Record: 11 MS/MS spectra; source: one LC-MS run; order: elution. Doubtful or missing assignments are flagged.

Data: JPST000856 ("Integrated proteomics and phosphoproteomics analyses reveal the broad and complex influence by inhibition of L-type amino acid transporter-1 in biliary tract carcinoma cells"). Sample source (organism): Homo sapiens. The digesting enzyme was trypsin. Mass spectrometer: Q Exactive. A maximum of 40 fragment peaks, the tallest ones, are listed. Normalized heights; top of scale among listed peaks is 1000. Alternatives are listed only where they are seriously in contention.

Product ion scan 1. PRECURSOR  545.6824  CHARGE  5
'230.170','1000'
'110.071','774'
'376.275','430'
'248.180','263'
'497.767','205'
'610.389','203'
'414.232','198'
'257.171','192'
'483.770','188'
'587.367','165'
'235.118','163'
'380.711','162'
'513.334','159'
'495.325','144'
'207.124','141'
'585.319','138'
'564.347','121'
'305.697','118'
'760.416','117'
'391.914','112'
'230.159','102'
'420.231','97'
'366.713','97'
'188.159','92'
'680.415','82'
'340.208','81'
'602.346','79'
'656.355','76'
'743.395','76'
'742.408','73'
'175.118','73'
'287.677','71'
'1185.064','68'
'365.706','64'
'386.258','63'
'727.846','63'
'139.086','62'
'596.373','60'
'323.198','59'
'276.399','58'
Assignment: [TMT6plex]-RSEASPHENTNHK[TMT6plex]S[Phospho]PHK[TMT6plex] isolated at M+1 - 85%; or none of these - 15%
Theoretical neutral mass: 2722.3909 Da; Neutral mass: 2723.376 Da (M+1 peak)
Fragment annotation:
'230.170','1000' (cleaved tag)
'110.071','774' (immonium H)
'376.275','430' (y1)
'248.180','263' (unassigned)
'497.767','205' (b7²⁺)
'610.389','203' (y3)
'414.232','198' (unassigned)
'257.171','192' (y2²⁺)
'483.770','188' (unassigned)
'587.367','165' (y6-H3PO4²⁺)
'235.118','163' (PH internal)
'380.711','162' (b5²⁺)
'513.334','159' (y2)
'495.325','144' (y2-H2O)
'207.124','141' (PH-CO internal)
'585.319','138' (b3-NH3)
'564.347','121' (unassigned)
'305.697','118' (y3²⁺)
'760.416','117' (b5)
'391.914','112' (unassigned)
'230.159','102' (unassigned)
'420.231','97' (b6-H2O²⁺)
'366.713','97' (unassigned)
'188.159','92' (unassigned)
'680.415','82' (unassigned)
'340.208','81' (y4-H3PO4²⁺)
'602.346','79' (b3)
'656.355','76' (b4-NH3)
'743.395','76' (b5-NH3)
'742.408','73' (b5-H2O)
'175.118','73' (unassigned)
'287.677','71' (unassigned)
'1185.064','68' (unassigned)
'365.706','64' (unassigned)
'386.258','63' (unassigned)
'727.846','63' (unassigned)
'139.086','62' (unassigned)
'596.373','60' (unassigned)
'323.198','59' (unassigned)
'276.399','58' (unassigned)

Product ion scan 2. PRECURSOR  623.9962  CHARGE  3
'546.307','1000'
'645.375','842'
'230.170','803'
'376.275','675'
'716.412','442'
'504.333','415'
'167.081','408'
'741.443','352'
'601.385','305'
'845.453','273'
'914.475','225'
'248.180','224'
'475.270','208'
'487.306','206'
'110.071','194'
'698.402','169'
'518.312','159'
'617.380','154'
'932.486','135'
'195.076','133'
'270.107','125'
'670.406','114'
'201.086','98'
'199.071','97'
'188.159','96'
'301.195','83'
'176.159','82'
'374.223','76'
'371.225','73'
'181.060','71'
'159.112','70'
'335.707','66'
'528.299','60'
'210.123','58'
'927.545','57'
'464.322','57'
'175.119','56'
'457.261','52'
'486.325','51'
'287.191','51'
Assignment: [TMT6plex]-GSTAVAESVAS[Phospho]PQK[TMT6plex] - 99%
Theoretical neutral mass: 1868.9651 Da; Neutral mass: 1868.967 Da
Fragment annotation:
'546.307','1000' (b4)
'645.375','842' (b5)
'230.170','803' (cleaved tag)
'376.275','675' (y1)
'716.412','442' (b6)
'504.333','415' (y2)
'167.081','408' (unassigned)
'741.443','352' (y5-H3PO4)
'601.385','305' (y3)
'845.453','273' (b7)
'914.475','225' (b8-H2O)
'248.180','224' (unassigned)
'475.270','208' (b3)
'487.306','206' (y2-NH3)
'110.071','194' (unassigned)
'698.402','169' (b6-H2O)
'518.312','159' (a4)
'617.380','154' (a5)
'932.486','135' (b8)
'195.076','133' (unassigned)
'270.107','125' (unassigned)
'670.406','114' (y4-H3PO4)
'201.086','98' (AE internal)
'199.071','97' (unassigned)
'188.159','96' (unassigned)
'301.195','83' (y3²⁺)
'176.159','82' (unassigned)
'374.223','76' (b2)
'371.225','73' (y5-H3PO4²⁺)
'181.060','71' (unassigned)
'159.112','70' (unassigned)
'335.707','66' (y4-H3PO4²⁺)
'528.299','60' (b4-H2O)
'210.123','58' (unassigned)
'927.545','57' (y7-H3PO4)
'464.322','57' (unassigned)
'175.119','56' (unassigned)
'457.261','52' (b3-H2O)
'486.325','51' (y2-H2O)
'287.191','51' (b1)

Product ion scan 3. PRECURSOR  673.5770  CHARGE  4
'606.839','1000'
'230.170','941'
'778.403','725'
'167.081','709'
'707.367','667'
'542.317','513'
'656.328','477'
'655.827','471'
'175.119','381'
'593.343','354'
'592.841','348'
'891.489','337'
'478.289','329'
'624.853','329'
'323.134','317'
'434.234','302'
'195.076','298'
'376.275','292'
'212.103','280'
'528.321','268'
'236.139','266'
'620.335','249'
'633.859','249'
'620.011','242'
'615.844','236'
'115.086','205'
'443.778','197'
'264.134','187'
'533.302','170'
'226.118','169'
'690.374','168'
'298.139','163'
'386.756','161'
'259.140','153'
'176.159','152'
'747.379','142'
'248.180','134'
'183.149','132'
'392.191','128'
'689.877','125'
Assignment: [TMT6plex]-K[TMT6plex]ANNS[Phospho]QEPS[Phospho]PQLASSVASTR isolated at M+1 - 95%; or [TMT6plex]-K[TMT6plex]ANNS[Phospho]QEPS[Phospho]PQ[Deamidated]LASSVASTR - 5%
Either deamidation, or the instrument picked a heavier isotope.
Theoretical neutral mass: 2689.2879 Da; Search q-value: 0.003; Neutral mass: 2690.279 Da (M+1 peak)
Fragment annotation under the best match:
'606.839','1000' (b7-H3PO4²⁺)
'230.170','941' (cleaved tag)
'778.403','725' (y8)
'167.081','709' (unassigned)
'707.367','667' (y7)
'542.317','513' (b6-H3PO4²⁺)
'656.328','477' (b7²⁺ 13C)
'655.827','471' (b7²⁺)
'175.119','381' (y1)
'593.343','354' (unassigned)
'592.841','348' (unassigned)
'891.489','337' (y9)
'478.289','329' (b5-H3PO4²⁺)
'624.853','329' (unassigned)
'323.134','317' (unassigned)
'434.234','302' (y4)
'195.076','298' (unassigned)
'376.275','292' (unassigned)
'212.103','280' (unassigned)
'528.321','268' (unassigned)
'236.139','266' (unassigned)
'620.335','249' (y6)
'633.859','249' (unassigned)
'620.011','242' (unassigned)
'615.844','236' (unassigned)
'115.086','205' (unassigned)
'443.778','197' (b4²⁺)
'264.134','187' (unassigned)
'533.302','170' (y5)
'226.118','169' (PQ internal)
'690.374','168' (unassigned)
'298.139','163' (unassigned)
'386.756','161' (b3²⁺)
'259.140','153' (y2-NH3)
'176.159','152' (unassigned)
'747.379','142' (unassigned)
'248.180','134' (unassigned)
'183.149','132' (unassigned)
'392.191','128' (unassigned)
'689.877','125' (unassigned)

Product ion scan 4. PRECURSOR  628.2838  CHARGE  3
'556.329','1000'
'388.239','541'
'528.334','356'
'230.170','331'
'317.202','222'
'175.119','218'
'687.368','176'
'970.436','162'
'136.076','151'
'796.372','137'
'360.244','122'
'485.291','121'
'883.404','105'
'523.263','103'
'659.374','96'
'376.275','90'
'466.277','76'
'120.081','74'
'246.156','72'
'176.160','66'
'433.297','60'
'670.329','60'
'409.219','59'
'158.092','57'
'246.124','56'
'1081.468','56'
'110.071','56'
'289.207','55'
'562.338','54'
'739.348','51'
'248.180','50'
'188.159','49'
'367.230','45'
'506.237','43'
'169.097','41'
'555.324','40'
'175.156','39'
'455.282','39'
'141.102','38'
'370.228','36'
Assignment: [TMT6plex]-SAPAMQSSGS[Phospho]FNYAR - 95%
Theoretical neutral mass: 1881.8284 Da; Neutral mass: 1881.830 Da
Fragment annotation:
'556.329','1000' (b4)
'388.239','541' (b2)
'528.334','356' (a4)
'230.170','331' (cleaved tag)
'317.202','222' (b1)
'175.119','218' (y1)
'687.368','176' (b5)
'970.436','162' (y9-H3PO4)
'136.076','151' (immonium Y)
'796.372','137' (y7-H3PO4)
'360.244','122' (a2)
'485.291','121' (b3)
'883.404','105' (y8-H3PO4)
'523.263','103' (y4)
'659.374','96' (a5)
'376.275','90' (unassigned)
'466.277','76' (unassigned)
'120.081','74' (immonium F)
'246.156','72' (y2)
'176.160','66' (unassigned)
'433.297','60' (unassigned)
'670.329','60' (y5)
'409.219','59' (y3)
'158.092','57' (y1-NH3)
'246.124','56' (unassigned)
'1081.468','56' (unassigned)
'110.071','56' (unassigned)
'289.207','55' (a1)
'562.338','54' (unassigned)
'739.348','51' (y6-H3PO4)
'248.180','50' (unassigned)
'188.159','49' (unassigned)
'367.230','45' (unassigned)
'506.237','43' (y4-NH3)
'169.097','41' (AP internal)
'555.324','40' (unassigned)
'175.156','39' (unassigned)
'455.282','39' (unassigned)
'141.102','38' (AP-CO internal)
'370.228','36' (b2-H2O)

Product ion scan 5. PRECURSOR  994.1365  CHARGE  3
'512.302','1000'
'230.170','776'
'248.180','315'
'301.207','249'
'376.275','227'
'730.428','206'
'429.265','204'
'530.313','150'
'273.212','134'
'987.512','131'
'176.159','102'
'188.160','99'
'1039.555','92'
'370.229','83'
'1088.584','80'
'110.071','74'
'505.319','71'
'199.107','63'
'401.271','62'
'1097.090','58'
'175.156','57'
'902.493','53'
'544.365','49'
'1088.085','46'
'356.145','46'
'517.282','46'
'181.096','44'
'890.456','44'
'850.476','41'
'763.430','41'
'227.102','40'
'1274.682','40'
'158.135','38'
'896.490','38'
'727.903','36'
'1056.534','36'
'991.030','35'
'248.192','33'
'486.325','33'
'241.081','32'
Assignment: [TMT6plex]-AQT[Phospho]PPGPS[Phospho]LSGSK[TMT6plex]S[Phospho]PC[Carbamidomethyl]PQEK[TMT6plex] - 25%; or [TMT6plex]-AQT[Phospho]PPGPSLS[Phospho]GSK[TMT6plex]S[Phospho]PC[Carbamidomethyl]PQEK[TMT6plex] - 20%; or [TMT6plex]-AQT[Phospho]PPGPSLSGS[Phospho]K[TMT6plex]S[Phospho]PC[Carbamidomethyl]PQEK[TMT6plex] - 15%; or [TMT6plex]-AQTPPGPS[Phospho]LS[Phospho]GSK[TMT6plex]S[Phospho]PC[Carbamidomethyl]PQEK[TMT6plex] - 10%; or none of these - 30%
Positional isomers that this scan does not fully resolve.
Neutral mass: 2979.388 Da
Fragment annotation under the best match:
'512.302','1000' (b3-H3PO4)
'230.170','776' (cleaved tag)
'248.180','315' (unassigned)
'301.207','249' (b1)
'376.275','227' (y1)
'730.428','206' (y4)
'429.265','204' (b2)
'530.313','150' (unassigned)
'273.212','134' (a1)
'987.512','131' (y6)
'176.159','102' (unassigned)
'188.160','99' (unassigned)
'1039.555','92' (unassigned)
'370.229','83' (unassigned)
'1088.584','80' (unassigned)
'110.071','74' (unassigned)
'505.319','71' (y2)
'199.107','63' (unassigned)
'401.271','62' (a2)
'1097.090','58' (unassigned)
'175.156','57' (unassigned)
'902.493','53' (unassigned)
'544.365','49' (unassigned)
'1088.085','46' (unassigned)
'356.145','46' (unassigned)
'517.282','46' (unassigned)
'181.096','44' (unassigned)
'890.456','44' (y5)
'850.476','41' (unassigned)
'763.430','41' (b6-H3PO4)
'227.102','40' (unassigned)
'1274.682','40' (unassigned)
'158.135','38' (unassigned)
'896.490','38' (unassigned)
'727.903','36' (unassigned)
'1056.534','36' (y7-H3PO4)
'991.030','35' (unassigned)
'248.192','33' (unassigned)
'486.325','33' (unassigned)
'241.081','32' (unassigned)

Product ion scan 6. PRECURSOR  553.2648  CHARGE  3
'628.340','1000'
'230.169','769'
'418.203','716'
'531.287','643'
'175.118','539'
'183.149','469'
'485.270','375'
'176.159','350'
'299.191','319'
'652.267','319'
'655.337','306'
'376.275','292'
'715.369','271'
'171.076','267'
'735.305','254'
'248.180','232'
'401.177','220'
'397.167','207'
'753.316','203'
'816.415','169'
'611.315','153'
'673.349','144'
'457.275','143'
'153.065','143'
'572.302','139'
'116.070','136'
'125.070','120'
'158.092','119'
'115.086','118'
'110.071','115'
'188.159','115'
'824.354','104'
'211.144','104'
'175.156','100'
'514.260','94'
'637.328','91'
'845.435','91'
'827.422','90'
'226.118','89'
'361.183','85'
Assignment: [TMT6plex]-S[Phospho]WSTATSPLGGER - 99%
Theoretical neutral mass: 1656.7712 Da; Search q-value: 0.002; Neutral mass: 1656.773 Da
Fragment annotation:
'628.340','1000' (y6)
'230.169','769' (cleaved tag)
'418.203','716' (y4)
'531.287','643' (y5)
'175.118','539' (y1)
'183.149','469' (PL-CO internal)
'485.270','375' (b2-H3PO4)
'176.159','350' (unassigned)
'299.191','319' (unassigned)
'652.267','319' (b3-H2O)
'655.337','306' (unassigned)
'376.275','292' (unassigned)
'715.369','271' (y7)
'171.076','267' (unassigned)
'735.305','254' (unassigned)
'248.180','232' (unassigned)
'401.177','220' (y4-NH3)
'397.167','207' (b1)
'753.316','203' (b4-H2O)
'816.415','169' (y8)
'611.315','153' (y6-NH3)
'673.349','144' (b4-H3PO4)
'457.275','143' (unassigned)
'153.065','143' (unassigned)
'572.302','139' (b3-H3PO4)
'116.070','136' (unassigned)
'125.070','120' (unassigned)
'158.092','119' (y1-NH3)
'115.086','118' (unassigned)
'110.071','115' (unassigned)
'188.159','115' (unassigned)
'824.354','104' (b5-H2O)
'211.144','104' (PL internal)
'175.156','100' (unassigned)
'514.260','94' (y5-NH3)
'637.328','91' (unassigned)
'845.435','91' (b6-H3PO4)
'827.422','90' (unassigned)
'226.118','89' (unassigned)
'361.183','85' (y3)

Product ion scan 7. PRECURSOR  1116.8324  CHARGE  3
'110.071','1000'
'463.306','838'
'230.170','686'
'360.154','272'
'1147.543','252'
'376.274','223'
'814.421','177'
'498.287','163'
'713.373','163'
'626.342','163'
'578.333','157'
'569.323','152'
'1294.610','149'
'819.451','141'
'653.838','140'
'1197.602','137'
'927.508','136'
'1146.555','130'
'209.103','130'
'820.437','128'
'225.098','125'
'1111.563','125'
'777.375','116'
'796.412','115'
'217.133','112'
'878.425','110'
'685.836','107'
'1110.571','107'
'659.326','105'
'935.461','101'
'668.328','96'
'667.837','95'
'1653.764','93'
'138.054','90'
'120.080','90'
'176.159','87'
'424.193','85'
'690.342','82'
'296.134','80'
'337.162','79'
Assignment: [TMT6plex]-M[Oxidation]GQAGSTIS[Phospho]NSHAQPFDFPDDNQN[Deamidated]SK[TMT6plex] - 90%
Theoretical neutral mass: 3347.4808 Da; Neutral mass: 3347.475 Da
Fragment annotation:
'110.071','1000' (immonium H)
'463.306','838' (y2)
'230.170','686' (cleaved tag)
'360.154','272' (PFD internal)
'1147.543','252' (y8)
'376.274','223' (y1)
'814.421','177' (b7-CH4SO)
'498.287','163' (b3-CH4SO)
'713.373','163' (b6-CH4SO)
'626.342','163' (b5-CH4SO)
'578.333','157' (y3)
'569.323','152' (b4-CH4SO)
'1294.610','149' (y9)
'819.451','141' (unassigned)
'653.838','140' (unassigned)
'1197.602','137' (unassigned)
'927.508','136' (b8-CH4SO)
'1146.555','130' (unassigned)
'209.103','130' (HA internal)
'820.437','128' (y5)
'225.098','125' (SH internal)
'1111.563','125' (unassigned)
'777.375','116' (b6)
'796.412','115' (unassigned)
'217.133','112' (unassigned)
'878.425','110' (b7)
'685.836','107' (unassigned)
'1110.571','107' (unassigned)
'659.326','105' (unassigned)
'935.461','101' (y6)
'668.328','96' (unassigned)
'667.837','95' (unassigned)
'1653.764','93' (y12)
'138.054','90' (unassigned)
'120.080','90' (immonium F)
'176.159','87' (unassigned)
'424.193','85' (SHAQ internal)
'690.342','82' (b5)
'296.134','80' (SHA internal)
'337.162','79' (HAQ internal)

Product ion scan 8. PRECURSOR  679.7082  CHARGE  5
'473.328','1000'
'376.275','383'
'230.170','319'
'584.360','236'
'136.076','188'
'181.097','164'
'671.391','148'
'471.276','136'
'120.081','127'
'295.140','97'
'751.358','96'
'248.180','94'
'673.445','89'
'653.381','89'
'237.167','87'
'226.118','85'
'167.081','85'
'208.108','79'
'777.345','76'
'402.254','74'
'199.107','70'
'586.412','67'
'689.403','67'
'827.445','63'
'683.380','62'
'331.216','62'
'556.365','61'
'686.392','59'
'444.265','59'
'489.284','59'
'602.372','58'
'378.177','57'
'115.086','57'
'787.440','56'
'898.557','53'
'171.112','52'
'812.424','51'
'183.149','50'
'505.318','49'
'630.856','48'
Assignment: [TMT6plex]-TASISS[Phospho]S[Phospho]PSEGT[Phospho]PTVGSYGC[Carbamidomethyl]TPQSLPK[TMT6plex] - 20%; or [TMT6plex]-TASISS[Phospho]S[Phospho]PSEGTPTVGSYGC[Carbamidomethyl]T[Phospho]PQSLPK[TMT6plex] - 20%; or [TMT6plex]-TASISSS[Phospho]PS[Phospho]EGT[Phospho]PTVGSYGC[Carbamidomethyl]TPQSLPK[TMT6plex] - 5%; or [TMT6plex]-TASISSS[Phospho]PS[Phospho]EGTPTVGSYGC[Carbamidomethyl]T[Phospho]PQSLPK[TMT6plex] - 5%; or none of these - 50%
Positional isomers that this scan does not fully resolve.
Neutral mass: 3393.505 Da
Fragment annotation under the best match:
'473.328','1000' (y2)
'376.275','383' (y1)
'230.170','319' (cleaved tag)
'584.360','236' (b4-H2O)
'136.076','188' (immonium Y)
'181.097','164' (PT-H2O internal)
'671.391','148' (b5-H2O)
'471.276','136' (b3-H2O)
'120.081','127' (unassigned)
'295.140','97' (unassigned)
'751.358','96' (unassigned)
'248.180','94' (unassigned)
'673.445','89' (y4)
'653.381','89' (unassigned)
'237.167','87' (y2²⁺)
'226.118','85' (PQ internal)
'167.081','85' (unassigned)
'208.108','79' (unassigned)
'777.345','76' (unassigned)
'402.254','74' (b2)
'199.107','70' (PT internal)
'586.412','67' (y3)
'689.403','67' (b5)
'827.445','63' (unassigned)
'683.380','62' (unassigned)
'331.216','62' (b1)
'556.365','61' (unassigned)
'686.392','59' (unassigned)
'444.265','59' (unassigned)
'489.284','59' (b3)
'602.372','58' (b4)
'378.177','57' (unassigned)
'115.086','57' (unassigned)
'787.440','56' (unassigned)
'898.557','53' (y6)
'171.112','52' (PT-CO internal)
'812.424','51' (unassigned)
'183.149','50' (unassigned)
'505.318','49' (unassigned)
'630.856','48' (unassigned)

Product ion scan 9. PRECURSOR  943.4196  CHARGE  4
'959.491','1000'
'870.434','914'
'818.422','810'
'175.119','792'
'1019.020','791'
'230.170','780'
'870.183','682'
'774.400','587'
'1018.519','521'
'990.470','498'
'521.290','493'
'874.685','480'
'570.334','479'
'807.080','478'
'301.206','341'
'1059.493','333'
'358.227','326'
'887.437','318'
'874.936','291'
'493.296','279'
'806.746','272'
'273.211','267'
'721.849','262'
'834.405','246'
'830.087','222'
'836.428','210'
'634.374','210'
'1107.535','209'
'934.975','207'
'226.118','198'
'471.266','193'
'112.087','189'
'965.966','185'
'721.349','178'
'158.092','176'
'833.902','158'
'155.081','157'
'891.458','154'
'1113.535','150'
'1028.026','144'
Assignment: [TMT6plex]-AGYLS[Phospho]DGDS[Phospho]PERPAGPPS[Phospho]PTSFRPYEVGPAAR - 90%
Theoretical neutral mass: 3769.6419 Da; Neutral mass: 3769.649 Da
Fragment annotation:
'959.491','1000' (y9)
'870.434','914' (unassigned)
'818.422','810' (b6-H3PO4)
'175.119','792' (y1)
'1019.020','791' (y20-H3PO4²⁺ 13C)
'230.170','780' (cleaved tag)
'870.183','682' (unassigned)
'774.400','587' (y14²⁺)
'1018.519','521' (y20-H3PO4²⁺)
'990.470','498' (b8-H3PO4)
'521.290','493' (b3)
'874.685','480' (unassigned)
'570.334','479' (y6)
'807.080','478' (unassigned)
'301.206','341' (b1)
'1059.493','333' (unassigned)
'358.227','326' (b2)
'887.437','318' (unassigned)
'874.936','291' (unassigned)
'493.296','279' (a3)
'806.746','272' (unassigned)
'273.211','267' (a1)
'721.849','262' (unassigned)
'834.405','246' (unassigned)
'830.087','222' (unassigned)
'836.428','210' (unassigned)
'634.374','210' (b4)
'1107.535','209' (unassigned)
'934.975','207' (unassigned)
'226.118','198' (PAG internal)
'471.266','193' (y5)
'112.087','189' (immonium R-NH3)
'965.966','185' (unassigned)
'721.349','178' (unassigned)
'158.092','176' (y1-NH3)
'833.902','158' (unassigned)
'155.081','157' (GP internal)
'891.458','154' (unassigned)
'1113.535','150' (unassigned)
'1028.026','144' (unassigned)

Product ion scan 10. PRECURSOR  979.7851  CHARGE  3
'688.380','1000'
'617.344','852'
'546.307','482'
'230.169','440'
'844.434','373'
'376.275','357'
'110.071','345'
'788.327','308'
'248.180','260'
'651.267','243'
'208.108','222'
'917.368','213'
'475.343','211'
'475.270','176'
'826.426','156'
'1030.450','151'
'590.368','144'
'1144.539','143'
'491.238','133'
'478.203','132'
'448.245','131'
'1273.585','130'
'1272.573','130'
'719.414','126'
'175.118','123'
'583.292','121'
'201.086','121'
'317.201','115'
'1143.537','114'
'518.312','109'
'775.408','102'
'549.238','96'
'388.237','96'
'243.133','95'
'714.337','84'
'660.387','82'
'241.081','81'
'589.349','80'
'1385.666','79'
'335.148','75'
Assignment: [TMT6plex]-SASAAASS[Phospho]PAGGGAEALELLEHC[Carbamidomethyl]GVC[Carbamidomethyl]R - 98%
Theoretical neutral mass: 2936.3361 Da; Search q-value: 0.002; Neutral mass: 2936.333 Da
Fragment annotation:
'688.380','1000' (b6)
'617.344','852' (b5)
'546.307','482' (b4)
'230.169','440' (cleaved tag)
'844.434','373' (b8-H3PO4)
'376.275','357' (unassigned)
'110.071','345' (immonium H)
'788.327','308' (y6)
'248.180','260' (unassigned)
'651.267','243' (y5)
'208.108','222' (unassigned)
'917.368','213' (y7)
'475.343','211' (unassigned)
'475.270','176' (b3)
'826.426','156' (unassigned)
'1030.450','151' (y8)
'590.368','144' (unassigned)
'1144.539','143' (y9 13C)
'491.238','133' (y4)
'478.203','132' (unassigned)
'448.245','131' (unassigned)
'1273.585','130' (y10 13C)
'1272.573','130' (y10)
'719.414','126' (unassigned)
'175.118','123' (y1)
'583.292','121' (unassigned)
'201.086','121' (AE internal)
'317.201','115' (b1)
'1143.537','114' (y9)
'518.312','109' (a4)
'775.408','102' (b7)
'549.238','96' (unassigned)
'388.237','96' (b2)
'243.133','95' (LE internal)
'714.337','84' (unassigned)
'660.387','82' (a6)
'241.081','81' (unassigned)
'589.349','80' (a5)
'1385.666','79' (y11)
'335.148','75' (y2)

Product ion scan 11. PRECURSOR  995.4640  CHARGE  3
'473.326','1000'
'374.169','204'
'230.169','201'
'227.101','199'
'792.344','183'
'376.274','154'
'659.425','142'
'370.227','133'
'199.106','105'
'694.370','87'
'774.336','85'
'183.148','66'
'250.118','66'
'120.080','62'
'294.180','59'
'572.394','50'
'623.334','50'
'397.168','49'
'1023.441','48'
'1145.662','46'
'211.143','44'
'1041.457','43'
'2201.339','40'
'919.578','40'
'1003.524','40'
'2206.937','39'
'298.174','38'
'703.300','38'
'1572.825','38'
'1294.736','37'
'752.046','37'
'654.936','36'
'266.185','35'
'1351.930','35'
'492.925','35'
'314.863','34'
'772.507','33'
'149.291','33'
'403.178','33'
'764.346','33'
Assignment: [TMT6plex]-S[Phospho]APSS[Phospho]APST[Phospho]PLSTDAPEFLSVPK[TMT6plex] - 30%; or [TMT6plex]-S[Phospho]APS[Phospho]SAPST[Phospho]PLSTDAPEFLSVPK[TMT6plex] - 15%; or [TMT6plex]-S[Phospho]APSS[Phospho]APS[Phospho]TPLSTDAPEFLSVPK[TMT6plex] - 10%; or [TMT6plex]-S[Phospho]APSS[Phospho]APSTPLS[Phospho]TDAPEFLSVPK[TMT6plex] - 5%; or none of these - 40%
Positional isomers that this scan does not fully resolve.
Neutral mass: 2983.370 Da
Fragment annotation under the best match:
'473.326','1000' (y2)
'374.169','204' (PEF internal)
'230.169','201' (cleaved tag)
'227.101','199' (PE internal)
'792.344','183' (b6-H3PO4)
'376.274','154' (y1)
'659.425','142' (y4)
'370.227','133' (b2-H3PO4)
'199.106','105' (PE-CO internal)
'694.370','87' (unassigned)
'774.336','85' (unassigned)
'183.148','66' (PL-CO internal)
'250.118','66' (unassigned)
'120.080','62' (immonium F)
'294.180','59' (unassigned)
'572.394','50' (y3)
'623.334','50' (unassigned)
'397.168','49' (b1)
'1023.441','48' (unassigned)
'1145.662','46' (y8)
'211.143','44' (PL internal)
'1041.457','43' (unassigned)
'2201.339','40' (unassigned)
'919.578','40' (y6)
'1003.524','40' (unassigned)
'2206.937','39' (unassigned)
'298.174','38' (PLS internal)
'703.300','38' (unassigned)
'1572.825','38' (unassigned)
'1294.736','37' (unassigned)
'752.046','37' (unassigned)
'654.936','36' (unassigned)
'266.185','35' (unassigned)
'1351.930','35' (unassigned)
'492.925','35' (unassigned)
'314.863','34' (unassigned)
'772.507','33' (y5)
'149.291','33' (unassigned)
'403.178','33' (unassigned)
'764.346','33' (unassigned)